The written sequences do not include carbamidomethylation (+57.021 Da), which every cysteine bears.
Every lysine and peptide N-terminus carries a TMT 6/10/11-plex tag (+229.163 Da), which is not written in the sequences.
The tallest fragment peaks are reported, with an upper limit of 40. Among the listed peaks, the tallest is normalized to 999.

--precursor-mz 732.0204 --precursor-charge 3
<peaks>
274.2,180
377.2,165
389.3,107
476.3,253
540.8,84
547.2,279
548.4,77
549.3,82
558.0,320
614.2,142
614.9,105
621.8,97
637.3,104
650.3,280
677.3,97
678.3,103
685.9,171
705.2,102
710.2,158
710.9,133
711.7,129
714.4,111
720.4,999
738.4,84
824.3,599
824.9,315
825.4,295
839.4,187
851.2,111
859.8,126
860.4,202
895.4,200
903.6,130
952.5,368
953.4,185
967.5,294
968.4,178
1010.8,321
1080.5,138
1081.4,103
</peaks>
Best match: FPYTTQM[Oxidation]QGANYASDVR
Assignment confidence: secure, 99%
Modifications: oxidation on M7 | Calculated mass: 2193.0364 Da | Explained intensity: 68% | Observed mass: 2193.039 Da
Ion assignments: 274.2: y2, 377.2: b1, 389.3: y3, 476.3: y4, 540.8: y10++, 547.2: y5, 548.4: y5 iso1, 558.0: b7++, 614.2: y11++, 621.8: b8++, 637.3: b3, 650.3: b9++, 678.3: y12++, 685.9: b10++, 710.2: y6, 738.4: b4, 824.3: y7, 839.4: b5, 860.4: b13++, 895.4: y8, 903.6: b14++, 952.5: y9, 953.4: y9 iso1, 967.5: b6, 968.4: b6 iso1, 1010.8: b16++, 1080.5: y10, 1081.4: y10 iso1

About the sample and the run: Sample species: Paulinella chromatophora. The digestion used trypsin. Run on Orbitrap Fusion Lumos, fragmented with CID. Low-resolution MS/MS; allow 0.5 m/z on fragment masses.